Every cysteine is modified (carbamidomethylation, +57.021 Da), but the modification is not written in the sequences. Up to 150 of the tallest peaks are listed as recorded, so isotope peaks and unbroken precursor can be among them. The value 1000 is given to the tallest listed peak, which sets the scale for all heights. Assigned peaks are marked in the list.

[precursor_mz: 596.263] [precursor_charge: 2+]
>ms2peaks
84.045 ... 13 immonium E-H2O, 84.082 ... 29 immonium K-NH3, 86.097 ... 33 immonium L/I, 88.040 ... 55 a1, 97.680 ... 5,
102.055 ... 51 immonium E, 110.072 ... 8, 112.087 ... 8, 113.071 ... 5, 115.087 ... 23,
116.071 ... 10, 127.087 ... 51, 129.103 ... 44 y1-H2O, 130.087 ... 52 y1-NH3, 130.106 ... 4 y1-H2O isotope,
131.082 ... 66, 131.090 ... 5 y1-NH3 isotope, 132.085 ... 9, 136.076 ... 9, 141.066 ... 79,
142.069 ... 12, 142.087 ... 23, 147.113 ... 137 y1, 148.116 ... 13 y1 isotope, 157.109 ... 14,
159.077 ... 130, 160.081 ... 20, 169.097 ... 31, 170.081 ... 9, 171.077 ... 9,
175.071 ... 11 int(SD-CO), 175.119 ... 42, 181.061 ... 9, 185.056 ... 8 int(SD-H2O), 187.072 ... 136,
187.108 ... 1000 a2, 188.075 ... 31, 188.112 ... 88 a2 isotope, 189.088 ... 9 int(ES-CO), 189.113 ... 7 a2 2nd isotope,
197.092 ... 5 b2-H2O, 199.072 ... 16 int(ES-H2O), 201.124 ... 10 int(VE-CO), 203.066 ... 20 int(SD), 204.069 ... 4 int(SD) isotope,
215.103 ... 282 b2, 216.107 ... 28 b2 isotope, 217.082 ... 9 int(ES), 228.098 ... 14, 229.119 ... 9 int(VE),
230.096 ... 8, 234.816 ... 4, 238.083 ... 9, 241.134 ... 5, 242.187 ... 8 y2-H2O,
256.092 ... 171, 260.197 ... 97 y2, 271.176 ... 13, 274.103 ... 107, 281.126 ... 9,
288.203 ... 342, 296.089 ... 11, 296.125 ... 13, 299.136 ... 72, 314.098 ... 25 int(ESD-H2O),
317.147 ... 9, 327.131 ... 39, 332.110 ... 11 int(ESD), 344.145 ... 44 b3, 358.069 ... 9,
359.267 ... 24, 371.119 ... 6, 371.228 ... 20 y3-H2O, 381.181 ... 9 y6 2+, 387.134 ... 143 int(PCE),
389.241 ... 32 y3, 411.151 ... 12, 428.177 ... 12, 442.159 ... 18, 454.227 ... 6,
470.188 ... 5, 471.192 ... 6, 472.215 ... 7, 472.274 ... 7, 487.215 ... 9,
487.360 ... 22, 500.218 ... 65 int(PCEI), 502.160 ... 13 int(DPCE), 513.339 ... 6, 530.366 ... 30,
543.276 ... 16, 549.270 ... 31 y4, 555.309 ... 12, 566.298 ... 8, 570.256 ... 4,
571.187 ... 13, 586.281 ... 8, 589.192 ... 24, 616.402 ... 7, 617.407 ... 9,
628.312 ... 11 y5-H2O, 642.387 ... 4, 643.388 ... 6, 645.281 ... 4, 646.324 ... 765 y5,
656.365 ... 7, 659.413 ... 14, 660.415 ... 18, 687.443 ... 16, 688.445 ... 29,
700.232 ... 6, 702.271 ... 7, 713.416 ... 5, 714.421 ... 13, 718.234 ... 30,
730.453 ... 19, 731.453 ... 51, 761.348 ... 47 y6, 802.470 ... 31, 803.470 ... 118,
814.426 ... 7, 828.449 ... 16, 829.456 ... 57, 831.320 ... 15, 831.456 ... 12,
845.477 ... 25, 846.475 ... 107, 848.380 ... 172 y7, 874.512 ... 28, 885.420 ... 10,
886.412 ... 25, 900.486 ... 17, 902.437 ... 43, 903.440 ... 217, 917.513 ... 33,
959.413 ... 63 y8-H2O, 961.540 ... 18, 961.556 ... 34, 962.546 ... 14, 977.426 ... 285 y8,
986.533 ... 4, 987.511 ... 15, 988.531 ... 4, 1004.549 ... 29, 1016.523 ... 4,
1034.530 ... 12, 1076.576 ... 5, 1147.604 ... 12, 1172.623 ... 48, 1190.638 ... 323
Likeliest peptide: DVESDPCEIK, probability 0.99
Modifications: only the fixed ones | Chemical formula: C48H78N12O21S | Monoisotopic mass: 1190.5125 Da | Share of listed intensity explained: 53% | Cleavages seen: 8 of 9 | Measured neutral mass: 1190.511 Da | Order not fixed by the main ion series: D1-V2

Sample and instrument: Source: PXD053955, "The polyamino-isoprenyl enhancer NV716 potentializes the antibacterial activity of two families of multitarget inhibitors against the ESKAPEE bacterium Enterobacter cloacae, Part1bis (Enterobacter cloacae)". Taxon: Enterobacter cloacae. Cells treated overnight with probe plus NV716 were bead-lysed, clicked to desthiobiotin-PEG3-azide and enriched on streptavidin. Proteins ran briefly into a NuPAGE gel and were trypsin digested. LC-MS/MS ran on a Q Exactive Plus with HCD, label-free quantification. The sample: strain: ATCC 23355; material: cell lysate; extract: streptavidin enrichment of click-labelled proteins. enzyme=trypsin. MS/MS acquired on Q Exactive Plus. Fragment peaks have been charge-reduced to 1+ wherever their charge could be determined.